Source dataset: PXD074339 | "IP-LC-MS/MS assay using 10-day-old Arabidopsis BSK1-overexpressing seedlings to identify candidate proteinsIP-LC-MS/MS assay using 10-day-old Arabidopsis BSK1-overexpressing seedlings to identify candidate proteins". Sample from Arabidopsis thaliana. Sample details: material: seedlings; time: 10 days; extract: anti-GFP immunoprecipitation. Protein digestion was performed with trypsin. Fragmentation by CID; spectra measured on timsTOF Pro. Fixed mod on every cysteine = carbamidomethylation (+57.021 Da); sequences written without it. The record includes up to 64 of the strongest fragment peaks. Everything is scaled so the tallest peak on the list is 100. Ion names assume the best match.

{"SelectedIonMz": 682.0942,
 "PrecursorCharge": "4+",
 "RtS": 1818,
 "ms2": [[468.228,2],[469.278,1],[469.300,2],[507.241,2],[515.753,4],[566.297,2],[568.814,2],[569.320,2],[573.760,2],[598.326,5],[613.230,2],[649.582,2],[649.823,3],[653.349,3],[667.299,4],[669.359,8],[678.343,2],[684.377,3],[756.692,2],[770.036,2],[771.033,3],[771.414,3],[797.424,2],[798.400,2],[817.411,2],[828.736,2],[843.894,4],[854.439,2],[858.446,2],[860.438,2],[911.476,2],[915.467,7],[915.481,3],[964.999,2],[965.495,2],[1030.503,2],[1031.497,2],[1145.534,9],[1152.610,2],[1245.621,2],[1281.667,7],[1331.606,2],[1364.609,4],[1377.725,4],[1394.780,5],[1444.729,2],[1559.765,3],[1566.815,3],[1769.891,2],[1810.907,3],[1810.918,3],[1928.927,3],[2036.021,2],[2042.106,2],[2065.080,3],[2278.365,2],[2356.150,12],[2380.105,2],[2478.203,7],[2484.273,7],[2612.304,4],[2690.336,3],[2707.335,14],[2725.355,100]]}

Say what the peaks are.
771.41 y7, 858.45 y8 +S, 915.47 y9 +G, 1030.50 y10 +D, 515.75 y10(2+), 1331.61 y12 +WD, 843.89 y16(2+), 1928.93 y19 +GGK, 2356.15 y23, 2484.27 y24 +K, 828.74 y24(3+), 2612.30 y25 +Q, 469.28 b4, 598.33 b5 +E, 669.36 b6 +A, 797.42 b7 +Q, 854.44 b8 +G, 911.48 b9 +G, 1281.67 b13, 1394.78 b14 +L, 1810.91 b17 +WDD, 770.04 b22(3+), 2478.20 b24 +AV, 860.44 b25(3+) +T, 507.24 y10-NH3(2+), 1377.73 b14-NH3, 1145.53 b22-H2O(2+), 2725.36 precursor

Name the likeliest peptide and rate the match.
(+42.01)-AQKVEAQGGKGANLWDDGSTHDAVTK, probability 90%